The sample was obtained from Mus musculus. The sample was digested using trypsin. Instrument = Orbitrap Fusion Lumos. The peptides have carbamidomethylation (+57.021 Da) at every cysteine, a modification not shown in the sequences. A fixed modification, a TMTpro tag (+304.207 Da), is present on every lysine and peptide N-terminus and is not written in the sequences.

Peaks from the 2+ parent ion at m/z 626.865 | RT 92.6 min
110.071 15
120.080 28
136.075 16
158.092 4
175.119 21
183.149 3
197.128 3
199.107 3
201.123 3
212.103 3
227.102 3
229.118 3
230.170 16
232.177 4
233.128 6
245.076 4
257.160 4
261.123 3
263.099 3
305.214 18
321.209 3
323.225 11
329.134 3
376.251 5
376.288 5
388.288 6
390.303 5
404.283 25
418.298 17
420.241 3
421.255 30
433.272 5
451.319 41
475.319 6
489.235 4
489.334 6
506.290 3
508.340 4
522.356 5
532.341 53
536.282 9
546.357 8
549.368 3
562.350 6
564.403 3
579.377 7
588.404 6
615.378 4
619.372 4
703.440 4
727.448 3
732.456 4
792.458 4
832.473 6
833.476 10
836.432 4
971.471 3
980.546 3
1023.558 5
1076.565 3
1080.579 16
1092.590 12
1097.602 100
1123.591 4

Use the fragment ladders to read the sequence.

The neutral mass is 1251.715 Da for the 2+ precursor at m/z 626.865.

y ladder (C-terminus first), start = water + proton (19.018):
y1 175.119: +156.101 = R
y3 421.255: +246.136 = a gap that fits F + V (order open)
y4 536.282: +115.027 = D
From the last y ion up to MH+: 716.44 = an unassigned stretch

b series from the N-terminal end, starting value H+ (1.007):
b1 418.298: +417.291 = L/I with the terminal +304.21
b2 489.334: +71.036 = A
b3 588.404: +99.070 = V
b5 832.473: +244.069 = a gap that fits D + E, or M(+15.99) + P (order open)
The whole peptide (MH+ - H2O) lies 402.24 above the last b ion, matching an unassigned stretch

Across the two ladders, b 588.404 to the complement of y 536.282: 129.04 = E

What the steps support is LAVED(246.136 Da)R; they leave the rest open. Leu and Ile weigh the same, so both are written L.

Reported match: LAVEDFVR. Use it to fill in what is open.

FV weighs 246.137, for the gap of 246.136.
Its calculated mass is 1251.715 Da, and the precursor gives 1251.715.

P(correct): 0.98
What each peak is: y3 at 421.26, imm(F) at 120.08, y1 at 175.12, intact tag at 305.21, b1 at 418.30, y4 at 536.28, b2 at 489.33, b5 at 832.47, b3 at 588.40, a1 at 390.30, y1-NH3 at 158.09, y2-NH3 at 257.16